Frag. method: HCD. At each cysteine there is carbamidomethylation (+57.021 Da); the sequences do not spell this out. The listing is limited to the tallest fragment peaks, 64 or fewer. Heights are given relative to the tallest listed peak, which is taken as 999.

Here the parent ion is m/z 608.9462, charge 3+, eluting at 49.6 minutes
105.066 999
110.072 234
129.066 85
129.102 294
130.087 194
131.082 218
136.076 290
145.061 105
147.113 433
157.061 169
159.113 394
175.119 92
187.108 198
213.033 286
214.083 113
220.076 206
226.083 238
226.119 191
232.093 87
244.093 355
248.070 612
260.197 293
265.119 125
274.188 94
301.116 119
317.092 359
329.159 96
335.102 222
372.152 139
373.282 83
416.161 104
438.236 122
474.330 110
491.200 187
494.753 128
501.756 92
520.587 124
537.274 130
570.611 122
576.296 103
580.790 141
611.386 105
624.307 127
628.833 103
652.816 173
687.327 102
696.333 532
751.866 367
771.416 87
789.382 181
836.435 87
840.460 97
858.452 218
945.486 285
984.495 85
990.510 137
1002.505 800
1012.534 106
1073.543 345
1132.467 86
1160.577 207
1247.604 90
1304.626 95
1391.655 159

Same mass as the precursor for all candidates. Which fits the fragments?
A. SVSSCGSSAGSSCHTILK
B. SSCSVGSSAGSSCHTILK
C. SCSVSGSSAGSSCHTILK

Option C. Matching b and y ions: 19 for A, 19 for B and 23 for C.

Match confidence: very strong
Annotation:
110.072	immonium H
129.066	AG internal
129.102	y1-H2O
130.087	y1-NH3
145.061	SG internal
147.113	y1
159.113	SV-CO internal
187.108	SV internal
214.083	SGS-H2O internal
220.076	a2
232.093	SGS internal
248.070	b2
260.197	y2
317.092	b3-H2O
335.102	b3
373.282	y3
416.161	b4-H2O
474.330	y4
501.756	y9++
537.274	y10++
580.790	y11++
611.386	y5
624.307	y12++
652.816	y13++
687.327	y14-H2O++
696.333	y14++
771.416	y6
789.382	y16++
858.452	y7
945.486	y8
984.495	y9-H2O
1002.505	y9
1073.543	y10
1160.577	y11
1247.604	y12
1304.626	y13
1391.655	y14